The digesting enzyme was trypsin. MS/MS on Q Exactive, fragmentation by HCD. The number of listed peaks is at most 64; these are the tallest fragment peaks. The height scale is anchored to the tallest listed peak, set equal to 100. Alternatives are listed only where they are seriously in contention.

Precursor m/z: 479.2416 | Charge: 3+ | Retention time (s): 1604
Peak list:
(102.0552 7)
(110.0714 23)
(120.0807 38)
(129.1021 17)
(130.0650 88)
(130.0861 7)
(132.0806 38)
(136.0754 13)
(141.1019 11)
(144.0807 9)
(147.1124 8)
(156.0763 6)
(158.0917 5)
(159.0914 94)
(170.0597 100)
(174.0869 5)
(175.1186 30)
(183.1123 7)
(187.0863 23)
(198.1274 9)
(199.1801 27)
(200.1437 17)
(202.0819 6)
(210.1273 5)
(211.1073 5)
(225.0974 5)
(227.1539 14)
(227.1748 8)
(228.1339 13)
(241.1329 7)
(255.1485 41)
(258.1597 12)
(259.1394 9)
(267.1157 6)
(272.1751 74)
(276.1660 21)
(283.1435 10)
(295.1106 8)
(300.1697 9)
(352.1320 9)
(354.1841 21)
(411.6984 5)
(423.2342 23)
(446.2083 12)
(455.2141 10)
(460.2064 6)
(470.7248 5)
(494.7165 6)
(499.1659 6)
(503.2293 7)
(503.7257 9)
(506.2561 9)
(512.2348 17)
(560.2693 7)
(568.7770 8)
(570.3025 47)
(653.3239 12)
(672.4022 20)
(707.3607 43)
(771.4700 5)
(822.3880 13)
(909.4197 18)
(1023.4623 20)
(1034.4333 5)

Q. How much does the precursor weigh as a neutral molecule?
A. Applying (m/z − 1.00728) × 3 yields 1434.703 Da.

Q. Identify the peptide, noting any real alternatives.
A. WIINSN(+0.98)HFFTR
Match confidence: secure

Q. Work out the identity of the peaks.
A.
  110.0714 imm(H)
  120.0807 imm(F)
  158.0917 y1-NH3
  159.0914 imm(W)
  174.0869 internal-NS-CO
  175.1186 y1
  199.1801 internal-II-CO
  202.0819 internal-NS
  227.1748 internal-II
  228.1339 internal-IN
  259.1394 y2-NH3
  272.1751 a2
  276.1660 y2
  300.1697 b2
  354.1841 y5++
  411.6984 y6++
  423.2342 y3
  446.2083 y7-H2O++
  455.2141 y7++
  503.2293 y8-H2O++
  503.7257 y8-NH3++
  512.2348 y8++
  560.2693 y9-NH3++
  568.7770 y9++
  570.3025 y4
  707.3607 y5
  822.3880 y6
  909.4197 y7
  1023.4623 y8

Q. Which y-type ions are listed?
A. y1, y2, y3, y4, y5, y6, y7, y8 and y9.

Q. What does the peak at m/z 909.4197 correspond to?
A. m/z 909.4197 is identified as y7, representing the last 7 residues (SNHFFTR), charge 1+.

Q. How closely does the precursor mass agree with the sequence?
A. The theoretical m/z is 479.2421, which gives an error of -1.0 ppm.